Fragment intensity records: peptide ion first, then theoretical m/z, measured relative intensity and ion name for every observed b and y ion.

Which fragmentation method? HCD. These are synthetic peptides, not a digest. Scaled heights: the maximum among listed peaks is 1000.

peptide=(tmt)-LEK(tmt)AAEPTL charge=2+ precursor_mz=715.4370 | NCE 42
[132.102, 30] "y(1)+" / [233.150, 320] "y(2)+" / [330.202, 310] "y(3)+" / [343.254, 320] "b(1)+" / [450.800, 590] "b(4)++" / [486.318, 770] "b(5)++"
[550.839, 1000] "b(6)++" / [599.366, 280] "b(7)++" / [649.890, 90] "b(8)++" / [829.555, 200] "b(3)+" / [900.592, 220] "b(4)+" / [958.577, 50] "y(7)+"
[971.629, 180] "b(5)+" / [1087.620, 40] "y(8)+" / [1100.672, 130] "b(6)+"

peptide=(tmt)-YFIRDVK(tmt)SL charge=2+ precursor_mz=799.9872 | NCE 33
[393.234, 333] "b(1)+" / [462.761, 67] "b(5)++" / [530.340, 67] "y(7)++" / [540.302, 200] "b(2)+" / [576.392, 133] "y(3)+" / [603.874, 133] "y(8)++"
[653.386, 133] "b(3)+" / [675.460, 1000] "y(4)+" / [690.924, 800] "b(7)++" / [734.440, 600] "b(8)++" / [790.487, 467] "y(5)+" / [809.487, 267] "b(4)+"
[924.514, 733] "b(5)+" / [1206.741, 133] "y(8)+"

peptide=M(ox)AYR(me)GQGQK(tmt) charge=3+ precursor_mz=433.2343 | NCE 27
[219.080, 90] "b(2)+" / [252.671, 80] "y(2)++" / [376.276, 610] "y(1)+" / [458.780, 210] "y(6)++" / [504.334, 100] "y(2)+" / [540.312, 1000] "y(7)++"
[561.356, 240] "y(3)+" / [575.830, 580] "y(8)++" / [737.340, 120] "b(6)+"